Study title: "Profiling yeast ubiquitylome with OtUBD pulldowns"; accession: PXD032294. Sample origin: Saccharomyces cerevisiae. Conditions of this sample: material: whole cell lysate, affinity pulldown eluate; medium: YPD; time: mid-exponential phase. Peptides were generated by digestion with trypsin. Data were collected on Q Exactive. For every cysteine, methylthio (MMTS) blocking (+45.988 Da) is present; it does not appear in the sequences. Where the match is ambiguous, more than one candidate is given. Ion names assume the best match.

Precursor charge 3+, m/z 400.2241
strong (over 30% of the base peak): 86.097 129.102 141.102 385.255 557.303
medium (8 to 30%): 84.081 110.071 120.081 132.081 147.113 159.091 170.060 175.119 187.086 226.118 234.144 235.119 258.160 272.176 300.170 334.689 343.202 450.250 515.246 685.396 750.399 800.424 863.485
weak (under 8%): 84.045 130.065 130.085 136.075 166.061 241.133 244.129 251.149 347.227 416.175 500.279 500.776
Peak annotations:
ion	m/z
y1 +R	175.119
y3 +PL	385.255
y4 +D	500.279
y5 +G	557.303
y6 +K	685.396
y6²⁺	343.202
y7 +D	800.424
y8²⁺ +V	450.250
b2 +LW	300.170
y6-NH3²⁺	334.689
a2	272.176
DK internal	244.129
DKGD internal	416.175
Imm-K-NH3	84.081
Imm-L/I	86.097
Imm-W	159.091
Proposed peptides:
- LWVDKGDPLR [0.98]
Precursor error: -0.1 ppm | Cleavages seen: 7 of 9 | Protein match: Uncharacterized protein TRE1 (TRE1, Q08919) | Order not fixed by the main ion series: L1-W2, P8-L9